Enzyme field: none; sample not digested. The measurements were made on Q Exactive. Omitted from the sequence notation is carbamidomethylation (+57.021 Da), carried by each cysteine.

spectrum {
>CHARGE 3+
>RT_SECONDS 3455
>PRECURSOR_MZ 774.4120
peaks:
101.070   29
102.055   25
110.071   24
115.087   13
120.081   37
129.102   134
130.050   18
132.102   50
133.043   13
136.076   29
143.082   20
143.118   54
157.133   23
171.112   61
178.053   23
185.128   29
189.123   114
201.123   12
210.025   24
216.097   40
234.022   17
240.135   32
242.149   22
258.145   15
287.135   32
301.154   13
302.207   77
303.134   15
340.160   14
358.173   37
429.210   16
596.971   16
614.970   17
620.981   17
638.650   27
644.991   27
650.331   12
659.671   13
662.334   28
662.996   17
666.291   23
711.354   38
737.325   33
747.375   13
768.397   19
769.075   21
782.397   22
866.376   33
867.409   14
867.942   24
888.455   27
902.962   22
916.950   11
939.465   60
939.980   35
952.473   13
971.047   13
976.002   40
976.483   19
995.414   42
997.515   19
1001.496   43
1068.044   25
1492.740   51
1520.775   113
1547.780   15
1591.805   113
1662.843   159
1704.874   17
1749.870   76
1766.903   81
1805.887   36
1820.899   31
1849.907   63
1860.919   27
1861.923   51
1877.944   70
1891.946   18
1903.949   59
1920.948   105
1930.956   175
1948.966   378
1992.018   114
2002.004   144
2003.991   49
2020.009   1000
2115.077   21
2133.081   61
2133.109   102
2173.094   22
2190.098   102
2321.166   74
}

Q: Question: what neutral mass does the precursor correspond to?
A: Neutral mass: 2320.214 Da; formula: (m/z − 1.00728) × 3.

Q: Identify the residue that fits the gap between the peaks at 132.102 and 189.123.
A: The residue matching the gap of 57.021 is glycine (G), residue mass 57.021.

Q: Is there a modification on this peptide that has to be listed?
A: None to report.

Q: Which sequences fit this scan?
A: KETCFAEEGKKLVAASQAALGL
Est. probability: 99%

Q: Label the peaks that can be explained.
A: 132.102: y1; 189.123: y2; 302.207: y3; 258.145: b2; 666.291: b5; 737.325: b6; 866.376: b7; 995.414: b8; 711.354: b12^2; 1520.775: b13; 1591.805: b14; 1662.843: b15; 1749.870: b16; 1877.944: b17; 939.465: b17^2; 1948.966: b18; 2020.009: b19; 2133.109: b20; 2190.098: b21; 171.112: y2-H2O; 240.135: b2-H2O; 1860.919: b17-NH3; 1930.956: b18-H2O; 2002.004: b19-H2O; 1001.496: b19-H2O^2; 2115.077: b20-H2O; 2173.094: b21-NH3; 1992.018: a19; 768.397: p-H2O^3; 115.087: AA-CO internal; 143.082: AA internal; 157.133: AL-CO internal; 185.128: AL internal; 216.097: SQ internal; 242.149: VAA internal; 287.135: ASQ internal; 358.173: AASQ internal; 101.070: immonium Q; 102.055: immonium E; 120.081: immonium F; 133.043: immonium C(cam); 1861.923: b17-NH3 isotope